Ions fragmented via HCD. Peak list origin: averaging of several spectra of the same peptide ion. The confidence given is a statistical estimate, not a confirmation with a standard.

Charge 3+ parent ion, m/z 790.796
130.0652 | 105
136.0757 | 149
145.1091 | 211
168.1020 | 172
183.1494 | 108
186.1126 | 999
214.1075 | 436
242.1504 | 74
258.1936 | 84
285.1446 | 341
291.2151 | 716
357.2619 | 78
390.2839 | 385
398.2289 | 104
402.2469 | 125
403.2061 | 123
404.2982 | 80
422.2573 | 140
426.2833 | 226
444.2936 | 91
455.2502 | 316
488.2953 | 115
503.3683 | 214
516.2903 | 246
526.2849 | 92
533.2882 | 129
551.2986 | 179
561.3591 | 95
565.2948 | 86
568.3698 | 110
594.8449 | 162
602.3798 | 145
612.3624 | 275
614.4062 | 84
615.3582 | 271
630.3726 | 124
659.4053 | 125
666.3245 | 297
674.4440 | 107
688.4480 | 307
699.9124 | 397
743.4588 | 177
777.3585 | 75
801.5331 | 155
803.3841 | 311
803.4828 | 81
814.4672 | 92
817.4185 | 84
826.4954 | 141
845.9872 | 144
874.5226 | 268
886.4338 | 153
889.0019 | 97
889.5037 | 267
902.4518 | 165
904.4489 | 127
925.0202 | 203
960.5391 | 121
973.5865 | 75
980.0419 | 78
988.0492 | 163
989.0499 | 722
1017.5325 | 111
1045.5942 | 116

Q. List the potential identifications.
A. [+144.1021]-LVSWLTQPLTNVAEINK[+144.1021]R - confident, 99%

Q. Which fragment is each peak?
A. y11++ 699.9124, b4-H2O 612.3624, y6 874.5226, b3-H2O 426.2833, cleaved tag 145.1091, b5 743.4588, y9++ 594.8449, a4 602.3798, b6-H2O 826.4954, y5++ 402.2469, b4 630.3726, y4 674.4440, y3 561.3591, y13++ 814.4672, b3 444.2936, b1 258.1936, y5 803.4828, b2 357.2619, y7 973.5865

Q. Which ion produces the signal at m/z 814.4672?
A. It is y13++ at m/z 814.4672: the last 13 residues (TQPLTNVAEINKR), charge 2+.